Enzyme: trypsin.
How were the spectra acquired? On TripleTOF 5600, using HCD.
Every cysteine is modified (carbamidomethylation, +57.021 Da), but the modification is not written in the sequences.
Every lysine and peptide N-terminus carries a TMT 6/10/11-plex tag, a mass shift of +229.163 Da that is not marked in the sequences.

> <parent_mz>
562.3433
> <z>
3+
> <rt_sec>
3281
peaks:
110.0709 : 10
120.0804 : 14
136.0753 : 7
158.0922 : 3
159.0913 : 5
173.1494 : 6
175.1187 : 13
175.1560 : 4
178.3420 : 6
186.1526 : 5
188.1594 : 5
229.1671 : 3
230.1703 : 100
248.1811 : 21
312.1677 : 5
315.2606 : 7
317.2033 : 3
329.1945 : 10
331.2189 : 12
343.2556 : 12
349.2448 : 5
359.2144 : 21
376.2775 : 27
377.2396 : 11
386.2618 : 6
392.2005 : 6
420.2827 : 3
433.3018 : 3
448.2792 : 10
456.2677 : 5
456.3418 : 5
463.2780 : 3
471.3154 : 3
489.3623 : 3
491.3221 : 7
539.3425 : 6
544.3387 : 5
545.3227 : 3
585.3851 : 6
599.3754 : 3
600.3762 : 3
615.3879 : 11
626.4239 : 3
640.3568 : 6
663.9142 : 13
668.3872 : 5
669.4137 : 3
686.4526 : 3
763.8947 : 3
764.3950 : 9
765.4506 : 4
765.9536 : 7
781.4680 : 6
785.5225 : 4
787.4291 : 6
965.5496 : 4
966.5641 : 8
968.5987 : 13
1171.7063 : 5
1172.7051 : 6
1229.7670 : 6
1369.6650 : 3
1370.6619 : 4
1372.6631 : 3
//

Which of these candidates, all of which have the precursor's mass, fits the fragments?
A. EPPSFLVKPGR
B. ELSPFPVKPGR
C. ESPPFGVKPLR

A.

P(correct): 0.99
What each peak is:
mz,ion
120.0804,imm F
158.0922,y(1)-17
175.1187,y(1)
230.1703,cleaved tag
312.1677,y(3)-17
329.1945,y(3)
331.2189,a(1)
359.2144,b(1)
456.2677,b(2)
615.3879,y(9)(2+)
640.3568,b(4)
663.9142,y(10)(2+)
669.4137,y(4)-17
686.4526,y(4)
785.5225,y(5)
787.4291,b(5)
1229.7670,y(9)